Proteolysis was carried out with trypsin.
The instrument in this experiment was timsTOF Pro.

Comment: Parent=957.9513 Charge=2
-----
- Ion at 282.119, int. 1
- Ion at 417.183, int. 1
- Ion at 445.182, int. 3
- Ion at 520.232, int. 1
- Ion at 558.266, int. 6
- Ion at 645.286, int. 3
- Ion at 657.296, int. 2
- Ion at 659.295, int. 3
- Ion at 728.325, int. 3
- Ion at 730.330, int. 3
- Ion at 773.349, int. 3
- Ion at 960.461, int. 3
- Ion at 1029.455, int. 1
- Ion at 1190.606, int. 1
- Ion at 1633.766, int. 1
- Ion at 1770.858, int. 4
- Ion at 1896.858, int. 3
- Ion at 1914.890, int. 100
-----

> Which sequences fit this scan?
GSHYLSQLATEAHEESR (prob. 0.99)

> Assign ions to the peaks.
[(520.232, "y4"), (657.296, "y5"), (728.325, "y6"), (1029.455, "y9"), (1633.766, "y14"), (1770.858, "y15"), (282.119, "b3"), (445.182, "b4"), (558.266, "b5"), (773.349, "b7"), (1914.890, "prec")]